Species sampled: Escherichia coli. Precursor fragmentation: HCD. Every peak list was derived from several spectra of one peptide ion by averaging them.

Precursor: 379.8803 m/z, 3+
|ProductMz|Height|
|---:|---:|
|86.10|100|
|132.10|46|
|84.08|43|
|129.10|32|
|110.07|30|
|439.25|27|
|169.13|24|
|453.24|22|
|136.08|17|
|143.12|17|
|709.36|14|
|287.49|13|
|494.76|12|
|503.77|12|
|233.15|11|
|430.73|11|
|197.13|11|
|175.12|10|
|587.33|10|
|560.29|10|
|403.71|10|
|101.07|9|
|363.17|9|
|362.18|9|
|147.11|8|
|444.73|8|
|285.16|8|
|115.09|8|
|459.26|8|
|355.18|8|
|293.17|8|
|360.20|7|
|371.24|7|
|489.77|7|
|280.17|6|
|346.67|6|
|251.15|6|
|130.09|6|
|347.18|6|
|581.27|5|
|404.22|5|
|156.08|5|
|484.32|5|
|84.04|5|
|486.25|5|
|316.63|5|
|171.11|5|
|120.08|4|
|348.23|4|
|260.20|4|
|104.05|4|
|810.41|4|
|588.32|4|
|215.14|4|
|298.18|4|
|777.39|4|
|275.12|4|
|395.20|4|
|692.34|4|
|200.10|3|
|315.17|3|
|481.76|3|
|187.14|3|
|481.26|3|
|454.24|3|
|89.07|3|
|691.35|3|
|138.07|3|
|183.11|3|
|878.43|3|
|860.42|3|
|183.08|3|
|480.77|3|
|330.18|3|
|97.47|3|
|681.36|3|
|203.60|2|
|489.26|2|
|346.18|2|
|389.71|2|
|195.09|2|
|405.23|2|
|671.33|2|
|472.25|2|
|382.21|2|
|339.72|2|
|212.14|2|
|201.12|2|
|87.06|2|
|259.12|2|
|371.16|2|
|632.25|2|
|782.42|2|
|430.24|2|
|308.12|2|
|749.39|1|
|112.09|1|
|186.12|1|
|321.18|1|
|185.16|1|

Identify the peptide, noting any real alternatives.
KGEKEHPVTL
Assignment confidence: 0.99

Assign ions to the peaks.
132.10: y1; 233.15: y2; 186.12: b2; 315.17: b3; 709.36: b6; 355.18: b6++; 403.71: b7++; 453.24: b8++; 503.77: b9++; 215.14: y2-H2O; 691.35: b6-H2O; 692.34: b6-NH3; 346.18: b6-H2O++; 346.67: b6-NH3++; 395.20: b7-NH3++; 444.73: b8-NH3++; 494.76: b9-H2O++; 681.36: a6; 280.17: internal PVT-H2O; 298.18: internal PVT; 84.04: immonium E-H2O; 84.08: immonium K-NH3; 86.10: immonium L/I; 110.07: immonium H; 404.22: b7++ iso1

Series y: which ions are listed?
y1 and y2.

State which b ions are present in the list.
b2, b3, b6, b7, b8 and b9.